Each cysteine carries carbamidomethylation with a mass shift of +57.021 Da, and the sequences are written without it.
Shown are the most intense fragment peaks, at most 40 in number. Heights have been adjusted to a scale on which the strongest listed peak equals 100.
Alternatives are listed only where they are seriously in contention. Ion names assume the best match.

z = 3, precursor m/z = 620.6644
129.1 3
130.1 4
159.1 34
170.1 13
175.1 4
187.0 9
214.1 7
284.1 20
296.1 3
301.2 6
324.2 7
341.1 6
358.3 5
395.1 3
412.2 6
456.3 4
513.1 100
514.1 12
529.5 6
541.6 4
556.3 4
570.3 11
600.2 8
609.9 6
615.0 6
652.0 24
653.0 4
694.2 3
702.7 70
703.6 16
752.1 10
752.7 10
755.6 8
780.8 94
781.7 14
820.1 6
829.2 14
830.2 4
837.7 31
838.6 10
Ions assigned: 175.1 is y1 +R | 529.5 is y5 | 755.6 is y7 +PE | 456.3 is y8++ +R | 513.1 is y9++ +I | 570.3 is y10++ +D | 652.0 is y11++ +Y | 702.7 is y12++ +T | 752.1 is y13++ +V | 780.8 is y14++ +G | 837.7 is y15++ +N | 301.2 is b2 +WN | 358.3 is b3 +G | 284.1 is b2-NH3 | 341.1 is b3-NH3 | 159.1 is immonium W
Candidate: WNGVTYDIRPEAGLLR
Estimated probability: 99%
Elemental formula: C84H130N24O24
Calculated monoisotopic mass: 1858.9690 Da
Backbone bonds with an ion: 11 of 15
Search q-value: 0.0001
Protein: 3-isopropylmalate dehydrogenase (leuB, A0AAX3WA53)

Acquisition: The sample analysed here came from Methylorubrum extorquens PA1. The sample: strain: PA1; material: bacterial cells. Digestion protease: trypsin. Fragmentation by HCD; spectra measured on Orbitrap Fusion. MS2 resolution: low (0.5 m/z tolerance).